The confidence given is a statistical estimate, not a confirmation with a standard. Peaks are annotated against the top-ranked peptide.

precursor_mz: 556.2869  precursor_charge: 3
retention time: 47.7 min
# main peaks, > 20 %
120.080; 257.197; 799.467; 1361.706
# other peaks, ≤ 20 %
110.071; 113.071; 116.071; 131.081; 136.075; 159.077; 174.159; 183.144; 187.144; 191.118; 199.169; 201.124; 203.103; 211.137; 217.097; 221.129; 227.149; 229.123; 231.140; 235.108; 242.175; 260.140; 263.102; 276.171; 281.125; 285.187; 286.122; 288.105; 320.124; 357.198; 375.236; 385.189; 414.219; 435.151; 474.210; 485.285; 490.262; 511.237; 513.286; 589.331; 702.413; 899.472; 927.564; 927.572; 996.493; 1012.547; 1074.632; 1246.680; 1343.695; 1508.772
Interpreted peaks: 375.236 y3 +SIR | 490.262 y4 +D | 589.331 y5 +V | 702.413 y6 +L | 799.467 y7 +P | 927.564 y8 +K | 1074.632 y9 +F | 1246.680 y11 +GD | 1361.706 y12 +D | 1508.772 y13 +F | 159.077 b2 +GT | 1343.695 y12-H2O | 131.081 a2 | 201.124 int SI | 235.108 int FD-CO | 263.102 int FD | 276.171 int FK | 320.124 int FDG | 435.151 int FDGD | 120.080 F immonium
Proposed peptide: GTFDGDFKPLVDSIR
Certainty: 99%
Modified residues: none
Formula: C75H115N19O24
Error: +1.6 ppm
Matched intensity: 65%
Bond coverage: 10 of 14
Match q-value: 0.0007
Neutral mass: 1665.839 Da

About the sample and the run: Proteolysis was carried out with trypsin.